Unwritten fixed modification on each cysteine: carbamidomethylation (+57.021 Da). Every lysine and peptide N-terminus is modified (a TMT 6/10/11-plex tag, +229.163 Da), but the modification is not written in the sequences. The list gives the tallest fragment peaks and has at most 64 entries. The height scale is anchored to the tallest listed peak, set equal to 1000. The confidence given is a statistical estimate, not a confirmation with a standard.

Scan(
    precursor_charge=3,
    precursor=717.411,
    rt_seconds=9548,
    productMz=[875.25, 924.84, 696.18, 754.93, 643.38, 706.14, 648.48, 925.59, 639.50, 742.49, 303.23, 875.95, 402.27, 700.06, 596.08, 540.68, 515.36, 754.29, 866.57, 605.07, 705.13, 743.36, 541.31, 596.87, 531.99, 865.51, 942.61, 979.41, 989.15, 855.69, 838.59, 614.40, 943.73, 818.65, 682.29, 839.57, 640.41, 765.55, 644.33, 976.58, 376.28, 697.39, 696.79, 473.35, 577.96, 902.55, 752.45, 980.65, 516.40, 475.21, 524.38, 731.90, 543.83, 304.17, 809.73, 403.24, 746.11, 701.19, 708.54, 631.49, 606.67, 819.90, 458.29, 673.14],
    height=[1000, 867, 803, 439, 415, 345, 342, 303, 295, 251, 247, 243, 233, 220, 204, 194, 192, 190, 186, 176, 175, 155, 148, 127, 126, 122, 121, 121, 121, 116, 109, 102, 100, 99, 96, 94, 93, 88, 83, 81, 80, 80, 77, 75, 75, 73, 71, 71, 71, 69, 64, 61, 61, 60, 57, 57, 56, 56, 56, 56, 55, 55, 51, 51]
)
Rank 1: EVFFINTQSIVQLVQR
Posterior probability: 0.99
Modified residues: only the fixed ones | Cleavages seen: 10 of 15 | Source protein: Acetyl-CoA carboxylase 2 (ACACB, O00763) | Position in protein: 1102-1117
Explained peaks:
- y2, 303.23
- y3, 402.27
- y4, 515.36
- y5, 643.38
- y6, 742.49
- y7, 855.69
- y8, 942.61
- y12^2+, 700.06
- b2, 458.29
- b4, 752.45
- b5, 865.51
- b8^2+, 605.07
- b9^2+, 648.48
- b10^2+, 705.13
- b12^2+, 818.65
- b13^2+, 875.25
- b14^2+, 924.84
- y8-NH3, 925.59
- b8-H2O^2+, 596.08
- b9-H2O^2+, 639.50
- b10-H2O^2+, 696.18
- y3 M+1, 403.24
- y4 M+1, 516.40
- y5 M+1, 644.33
- y6 M+1, 743.36

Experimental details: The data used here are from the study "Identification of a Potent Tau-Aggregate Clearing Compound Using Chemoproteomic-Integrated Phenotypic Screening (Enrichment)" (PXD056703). Sample: Homo sapiens. Chemoproteomic target identification for a tau-aggregate clearing compound: SH-SY5Y cells were treated with photoaffinity/alkyne probe compounds with or without excess competitor compound, and probe-labelled proteins were enriched and quantified by TMT multiplexing. The study aims to find the protein targets (e.g. ER thioredoxin-domain proteins) that mediate tau aggregate clearance. The sample: strain: SH-SY5Y; material: cell lysate; extract: streptavidin enrichment of probe-labelled proteins. Digest: trypsin. Acquired on Orbitrap Fusion Lumos with CID. Fragment m/z values are accurate only to about 0.5.